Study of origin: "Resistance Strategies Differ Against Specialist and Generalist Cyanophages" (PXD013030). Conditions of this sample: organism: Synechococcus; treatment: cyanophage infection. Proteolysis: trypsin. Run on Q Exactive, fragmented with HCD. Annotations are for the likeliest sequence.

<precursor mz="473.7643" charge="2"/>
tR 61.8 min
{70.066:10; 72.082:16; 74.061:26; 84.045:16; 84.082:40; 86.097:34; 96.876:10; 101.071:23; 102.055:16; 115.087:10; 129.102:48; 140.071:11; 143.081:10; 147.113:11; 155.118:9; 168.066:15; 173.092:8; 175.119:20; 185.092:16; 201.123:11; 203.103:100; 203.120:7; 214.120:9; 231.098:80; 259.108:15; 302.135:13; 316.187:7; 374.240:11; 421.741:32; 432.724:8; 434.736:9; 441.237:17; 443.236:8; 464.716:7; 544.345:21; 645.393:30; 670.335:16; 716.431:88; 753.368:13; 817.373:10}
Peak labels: {"immonium V": 72.082, "a1": 74.061, "immonium E-H2O": 84.045, "immonium K-NH3": 84.082, "immonium L/I": 86.097, "immonium Q": 101.071, "immonium E": 102.055, "y1-H2O": 129.102, "y1": 147.113, "internal AT": 173.092, "a2": 203.103, "b2": 231.098, "b3": 302.135, "y3": 374.240, "y5": 544.345, "y6": 645.393, "y7": 716.431}
First choice: TEATGIQVK
Confidence in the match: very high
PTMs: none | Chemical formula: C40H71N11O15 | Calculated mass: 945.5131 Da | Precursor mass error: +1.0 ppm | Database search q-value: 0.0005 | Neutral mass: 945.514 Da | Cleavage: one end was not made by the enzyme | Order not shown by the fragments: T1-E2, G5-I6, Q7-V8